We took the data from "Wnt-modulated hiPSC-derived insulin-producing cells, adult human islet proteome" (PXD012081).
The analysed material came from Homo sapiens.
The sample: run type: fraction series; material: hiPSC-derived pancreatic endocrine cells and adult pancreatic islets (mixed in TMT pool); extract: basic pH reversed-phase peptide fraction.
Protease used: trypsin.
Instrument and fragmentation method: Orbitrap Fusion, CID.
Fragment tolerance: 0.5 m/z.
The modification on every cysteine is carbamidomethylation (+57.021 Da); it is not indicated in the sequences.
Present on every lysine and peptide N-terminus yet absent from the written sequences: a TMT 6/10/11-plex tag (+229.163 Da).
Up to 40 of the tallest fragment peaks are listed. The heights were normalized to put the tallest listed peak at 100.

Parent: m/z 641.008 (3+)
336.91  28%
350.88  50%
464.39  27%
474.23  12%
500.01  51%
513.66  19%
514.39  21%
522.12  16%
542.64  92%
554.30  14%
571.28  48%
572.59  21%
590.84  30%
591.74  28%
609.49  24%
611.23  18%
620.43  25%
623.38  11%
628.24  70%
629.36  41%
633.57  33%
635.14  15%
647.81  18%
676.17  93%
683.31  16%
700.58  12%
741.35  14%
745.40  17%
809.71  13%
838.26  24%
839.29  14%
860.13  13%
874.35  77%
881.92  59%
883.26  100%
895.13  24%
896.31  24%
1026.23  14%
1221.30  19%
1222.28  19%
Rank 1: GARGEP(+15.99)GGVGPIGPP(+15.99)GER (fair)
Peak assignments: 474.23: y4, 628.24: y6 +GP, 741.35: y7 +I, 838.26: y8 +P, 522.12: y16+++, 514.39: b3 +GAR, 350.88: b5++ +GE, 464.39: b8++ +P(+15.99)GG, 513.66: b9++ +V, 542.64: b10++ +G, 590.84: b11++ +P, 647.81: b12++ +I, 809.71: b16++, 874.35: b17++ +E, 683.31: b5-NH3, 554.30: b4-NH3 or y5-NH3, 571.28: y5 or b4, 611.23: y13++ or y6-NH3, 676.17: b13++ or y14++, 635.14: prec-H2O+++, 839.29: y8 13C